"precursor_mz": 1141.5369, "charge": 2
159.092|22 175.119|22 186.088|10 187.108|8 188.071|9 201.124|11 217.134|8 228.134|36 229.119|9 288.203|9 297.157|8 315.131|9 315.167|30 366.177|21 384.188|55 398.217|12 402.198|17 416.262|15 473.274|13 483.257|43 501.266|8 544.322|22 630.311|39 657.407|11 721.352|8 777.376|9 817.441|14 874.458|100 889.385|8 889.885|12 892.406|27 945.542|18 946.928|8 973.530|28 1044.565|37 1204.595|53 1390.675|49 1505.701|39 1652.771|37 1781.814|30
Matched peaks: 159.092 imm. W, 175.119 y1, 187.108 internal SV, 201.124 internal VE-CO, 228.134 b2, 229.119 internal VE, 288.203 y2, 297.157 b3-H2O, 315.167 b3, 384.188 b4-H2O, 402.198 b4, 416.262 y3, 473.274 a5, 483.257 b5-H2O, 501.266 b5, 544.322 y4, 630.311 b6, 657.407 y5, 777.376 b7, 817.441 y6, 874.458 y7, 892.406 b8, 973.530 y8, 1044.565 y9, 1204.595 y10, 1390.675 y11, 1505.701 y12, 1652.771 y13, 1781.814 y14
Sequence: [Carbamidomethyl]-IGSSVEFDWC[Carbamidomethyl]AVGC[Carbamidomethyl]IQQLR - moderate

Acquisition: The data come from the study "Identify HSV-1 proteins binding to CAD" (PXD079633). The sample derives from Homo sapiens. Experimental condition: strain: HEK293T; material: cell lysate; genotype: overexpression of Flag-tagged CAD; treatment: HSV-1 infection. Enzyme used for proteolysis: trypsin. The fragmentation method was HCD, and the measurements were made on Q Exactive.